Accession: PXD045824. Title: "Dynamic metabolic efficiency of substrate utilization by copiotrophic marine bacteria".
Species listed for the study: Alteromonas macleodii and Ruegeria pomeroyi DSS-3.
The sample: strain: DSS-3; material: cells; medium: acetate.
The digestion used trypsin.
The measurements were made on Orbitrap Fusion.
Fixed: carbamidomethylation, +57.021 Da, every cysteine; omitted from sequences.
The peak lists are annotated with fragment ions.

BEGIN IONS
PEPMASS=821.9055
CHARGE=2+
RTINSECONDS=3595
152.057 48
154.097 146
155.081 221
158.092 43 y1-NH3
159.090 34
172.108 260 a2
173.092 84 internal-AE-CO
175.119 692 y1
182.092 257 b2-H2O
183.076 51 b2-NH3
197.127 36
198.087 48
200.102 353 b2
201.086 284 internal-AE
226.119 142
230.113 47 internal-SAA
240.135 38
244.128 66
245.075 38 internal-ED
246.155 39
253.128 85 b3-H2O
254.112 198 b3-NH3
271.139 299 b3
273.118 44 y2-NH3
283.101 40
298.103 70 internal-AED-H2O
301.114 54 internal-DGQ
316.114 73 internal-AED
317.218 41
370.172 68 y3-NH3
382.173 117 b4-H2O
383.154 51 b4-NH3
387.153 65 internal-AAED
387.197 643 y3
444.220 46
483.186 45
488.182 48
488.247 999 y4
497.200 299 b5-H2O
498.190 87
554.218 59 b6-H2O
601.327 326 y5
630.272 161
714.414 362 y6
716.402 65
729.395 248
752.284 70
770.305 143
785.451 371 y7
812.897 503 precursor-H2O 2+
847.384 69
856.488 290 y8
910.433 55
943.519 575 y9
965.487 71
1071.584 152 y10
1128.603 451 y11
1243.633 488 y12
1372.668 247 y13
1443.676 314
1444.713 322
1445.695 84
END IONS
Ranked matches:
  QAAEDGQSAALITPDR - 99%
PTMs: none
Chemical formula: C67H111N21O27
Calculated monoisotopic mass: 1641.7958 Da
Error: +0.4 ppm
Matched intensity: 77%
Cleavages seen: 13 of 15
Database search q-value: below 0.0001
Protein's organism: Ruegeria pomeroyi
Neutral mass: 1641.796 Da